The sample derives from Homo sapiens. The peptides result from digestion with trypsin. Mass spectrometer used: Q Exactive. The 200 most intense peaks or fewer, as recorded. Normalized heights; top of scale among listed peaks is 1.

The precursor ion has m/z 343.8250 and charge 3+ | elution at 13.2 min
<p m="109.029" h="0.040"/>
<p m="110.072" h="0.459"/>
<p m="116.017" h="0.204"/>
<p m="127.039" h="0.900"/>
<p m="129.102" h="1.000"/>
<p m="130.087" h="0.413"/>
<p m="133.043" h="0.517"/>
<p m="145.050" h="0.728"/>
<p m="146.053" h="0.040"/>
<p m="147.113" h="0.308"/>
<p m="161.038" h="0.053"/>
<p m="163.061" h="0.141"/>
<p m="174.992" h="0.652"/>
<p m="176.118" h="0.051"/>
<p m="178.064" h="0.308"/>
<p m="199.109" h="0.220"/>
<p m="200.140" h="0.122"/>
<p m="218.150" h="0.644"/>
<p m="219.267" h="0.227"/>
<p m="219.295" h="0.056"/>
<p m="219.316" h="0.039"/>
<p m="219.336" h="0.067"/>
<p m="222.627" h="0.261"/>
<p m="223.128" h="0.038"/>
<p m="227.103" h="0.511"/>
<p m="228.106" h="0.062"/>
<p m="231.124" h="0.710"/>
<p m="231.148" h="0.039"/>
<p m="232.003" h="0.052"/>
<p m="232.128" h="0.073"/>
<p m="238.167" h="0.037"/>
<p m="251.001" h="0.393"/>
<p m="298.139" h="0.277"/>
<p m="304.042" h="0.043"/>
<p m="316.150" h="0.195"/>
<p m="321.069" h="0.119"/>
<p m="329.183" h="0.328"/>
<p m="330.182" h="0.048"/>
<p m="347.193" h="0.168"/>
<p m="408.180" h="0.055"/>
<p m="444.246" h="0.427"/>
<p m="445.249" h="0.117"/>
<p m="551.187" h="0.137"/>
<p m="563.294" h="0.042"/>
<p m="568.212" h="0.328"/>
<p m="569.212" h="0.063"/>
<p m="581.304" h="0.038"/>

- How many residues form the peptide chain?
  The peptide has 8 residues.

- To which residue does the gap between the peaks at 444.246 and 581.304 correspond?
  A difference of 137.058 is observed; it matches histidine (H), residue mass 137.059.

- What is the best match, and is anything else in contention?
  1) C[Carbamidomethyl]C[Carbamidomethyl]KHPEAK (99%)

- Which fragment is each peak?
  129.102 (y_1-H2O), 218.150 (y_2), 133.043 (a_1), 110.072 (immonium H), 444.246 (y_4), 130.087 (y_1-NH3), 568.212 (b_4-H2O), 329.183 (y_3-H2O), 147.113 (y_1), 298.139 (int. PEA), 222.627 (y_4^2), 347.193 (y_3), 200.140 (y_2-H2O), 321.069 (b_2), 445.249 (y_4 isotope), 569.212 (b_4-H2O isotope), 563.294 (y_5-H2O), 223.128 (y_4^2 isotope), 581.304 (y_5)

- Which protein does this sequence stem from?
  Albumin (ALB, P02768), residues 461 to 468.